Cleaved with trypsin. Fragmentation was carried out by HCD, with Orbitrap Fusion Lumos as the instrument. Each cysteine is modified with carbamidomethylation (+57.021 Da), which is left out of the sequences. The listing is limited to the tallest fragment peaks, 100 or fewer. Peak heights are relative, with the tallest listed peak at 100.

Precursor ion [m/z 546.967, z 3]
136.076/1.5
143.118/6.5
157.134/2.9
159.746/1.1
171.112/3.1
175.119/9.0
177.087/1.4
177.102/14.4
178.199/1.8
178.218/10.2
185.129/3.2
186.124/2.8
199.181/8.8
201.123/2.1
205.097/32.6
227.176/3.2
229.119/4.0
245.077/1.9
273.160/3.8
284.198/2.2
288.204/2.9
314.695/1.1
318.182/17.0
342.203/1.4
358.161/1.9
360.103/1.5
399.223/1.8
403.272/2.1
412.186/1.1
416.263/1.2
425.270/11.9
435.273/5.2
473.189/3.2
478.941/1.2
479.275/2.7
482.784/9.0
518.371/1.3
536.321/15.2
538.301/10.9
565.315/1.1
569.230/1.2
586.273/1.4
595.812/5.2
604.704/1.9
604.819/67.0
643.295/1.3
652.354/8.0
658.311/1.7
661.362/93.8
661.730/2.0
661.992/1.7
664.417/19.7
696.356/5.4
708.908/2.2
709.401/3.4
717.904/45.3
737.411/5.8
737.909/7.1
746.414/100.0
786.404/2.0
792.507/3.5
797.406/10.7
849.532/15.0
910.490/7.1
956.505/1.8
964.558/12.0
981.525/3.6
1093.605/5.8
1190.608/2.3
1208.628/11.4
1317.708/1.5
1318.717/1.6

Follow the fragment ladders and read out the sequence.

The precursor appears at m/z 546.967 with charge 3+; its neutral mass is 1637.879 Da.

y series (read from the C-terminus; start 19.018, water plus a proton):
y1 175.119: +156.101 = R
y2 288.204: +113.085 = L/I
y3 435.273: +147.069 = F
y4 536.321: +101.048 = T
y5 664.417: +128.096 = K
y6 792.507: +128.090 = K
y7 849.532: +57.025 = G
y8 964.558: +115.026 = D
y9 1093.605: +129.047 = E
y10 1208.628: +115.023 = D
Step from the last y ion to MH+: 430.26 = an open gap

b series, read from the N-terminus, beginning at a proton (1.007):
b2 205.097: +204.090 = possibly F + G
b3 318.182: +113.085 = L/I

b 318.182 plus y 1208.628 differs from the neutral mass plus two protons by 113.08 = L/I

These singly charged ions give only part of the sequence: <gap 204.090>LLDEDGKKTFLR. L stands for leucine or isoleucine, which have the same mass.

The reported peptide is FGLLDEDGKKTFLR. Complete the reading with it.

204.090 = FG (calculated 204.090)
Its calculated mass is 1637.878 Da, and the precursor gives 1637.879.

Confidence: very strong
Ion assignments:
* 175.119 = y1
* 288.204 = y2
* 435.273 = y3
* 536.321 = y4
* 664.417 = y5
* 792.507 = y6
* 849.532 = y7
* 425.270 = y7²⁺
* 964.558 = y8
* 482.784 = y8²⁺
* 1093.605 = y9
* 1208.628 = y10
* 604.819 = y10²⁺
* 661.362 = y11²⁺
* 717.904 = y12²⁺
* 478.941 = y12³⁺
* 746.414 = y13²⁺
* 205.097 = b2
* 318.182 = b3
* 416.263 = y7-H2O²⁺
* 538.301 = y9-H2O²⁺
* 595.812 = y10-H2O²⁺
* 652.354 = y11-H2O²⁺
* 737.411 = y13-H2O²⁺
* 177.102 = a2
* 143.118 = int. GL-CO
* 171.112 = int. GL
* 186.124 = int. GK
* 199.181 = int. LL-CO
* 201.123 = int. LD-CO
* 227.176 = int. LL
* 229.119 = int. LD
* 245.077 = int. DE
* 284.198 = int. GLL
* 342.203 = int. LLD
* 358.161 = int. LDE
* 360.103 = int. DED
* 399.223 = int. GLLD
* 473.189 = int. LDED
* 737.909 = y13-H2O²⁺ isotope